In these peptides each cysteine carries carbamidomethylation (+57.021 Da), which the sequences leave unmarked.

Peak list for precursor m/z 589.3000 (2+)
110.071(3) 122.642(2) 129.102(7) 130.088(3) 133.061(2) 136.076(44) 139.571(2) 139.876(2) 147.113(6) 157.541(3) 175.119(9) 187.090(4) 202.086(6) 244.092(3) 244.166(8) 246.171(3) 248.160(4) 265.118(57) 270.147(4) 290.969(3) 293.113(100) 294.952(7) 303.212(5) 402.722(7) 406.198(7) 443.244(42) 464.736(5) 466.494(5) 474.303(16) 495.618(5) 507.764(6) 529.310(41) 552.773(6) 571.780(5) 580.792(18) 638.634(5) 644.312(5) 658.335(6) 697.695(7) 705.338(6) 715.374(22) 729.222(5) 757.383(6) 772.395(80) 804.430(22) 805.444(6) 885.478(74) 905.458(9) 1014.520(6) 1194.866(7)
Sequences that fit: {"YELGGEPERK": "90%"}
Elemental formula: C51H80N14O18; Calculated mass: 1176.5775 Da; Error: +6.7 ppm; Matched intensity: 70%; Protein: AT-rich interactive domain-containing protein 1A (ARID1A, O14497); Measured neutral mass: 1176.585 Da
Explained peaks: 147.11 = y(1), 303.21 = y(2), 529.31 = y(4), 715.37 = y(6), 772.40 = y(7), 885.48 = y(8), 443.24 = y(8)²⁺, 1014.52 = y(9), 507.76 = y(9)²⁺, 293.11 = b(2), 406.20 = b(3), 129.10 = y(1)-H2O, 130.09 = y(1)-NH3, 265.12 = a(2), 244.09 = int. GGE, 136.08 = imm Y

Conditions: Organism of origin: Homo sapiens. Fragmentation was done with HCD.